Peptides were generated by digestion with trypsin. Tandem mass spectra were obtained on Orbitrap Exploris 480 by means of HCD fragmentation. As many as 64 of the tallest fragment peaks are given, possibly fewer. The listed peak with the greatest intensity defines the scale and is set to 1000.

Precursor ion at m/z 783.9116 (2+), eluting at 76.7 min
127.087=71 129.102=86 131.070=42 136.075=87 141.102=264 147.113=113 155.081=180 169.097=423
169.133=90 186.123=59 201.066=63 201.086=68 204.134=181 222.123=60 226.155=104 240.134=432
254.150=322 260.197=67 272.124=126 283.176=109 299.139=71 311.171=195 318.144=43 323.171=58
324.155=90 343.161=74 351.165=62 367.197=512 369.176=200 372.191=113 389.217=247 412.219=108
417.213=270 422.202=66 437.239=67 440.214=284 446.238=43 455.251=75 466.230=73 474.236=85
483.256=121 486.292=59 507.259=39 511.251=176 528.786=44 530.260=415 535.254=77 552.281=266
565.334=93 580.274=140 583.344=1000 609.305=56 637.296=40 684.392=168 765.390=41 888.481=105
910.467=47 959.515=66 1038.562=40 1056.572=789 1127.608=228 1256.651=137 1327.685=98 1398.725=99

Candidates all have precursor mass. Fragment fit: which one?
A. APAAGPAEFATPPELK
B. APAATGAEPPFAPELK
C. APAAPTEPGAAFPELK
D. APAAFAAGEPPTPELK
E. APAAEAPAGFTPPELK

Answer: E
Matched b and y ions per candidate: 11 for A, 10 for B, 9 for C, 11 for D and 18 for E.

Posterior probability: 99%
Peak identities:
129.102: y(1)-H2O+
141.102: a(2)+
147.113: y(1)+
169.097: b(2)+
201.086: internal-AE
222.123: b(3)-H2O+
240.134: b(3)+
260.197: y(2)+
272.124: internal-AAE
283.176: a(4)+
311.171: b(4)+
324.155: internal-PPE
343.161: internal-AAEA
369.176: internal-PAAE
412.219: a(5)+
422.202: b(5)-H2O+
437.239: internal-PPEL
440.214: b(5)+
474.236: internal-PAGFT
483.256: a(6)+
486.292: y(4)+
511.251: b(6)+
528.786: y(10)++
565.334: y(5)-H2O+
583.344: y(5)+
684.392: y(6)+
888.481: y(8)+
959.515: y(9)+
1038.562: y(10)-H2O+
1056.572: y(10)+
1127.608: y(11)+
1256.651: y(12)+
1327.685: y(13)+
1398.725: y(14)+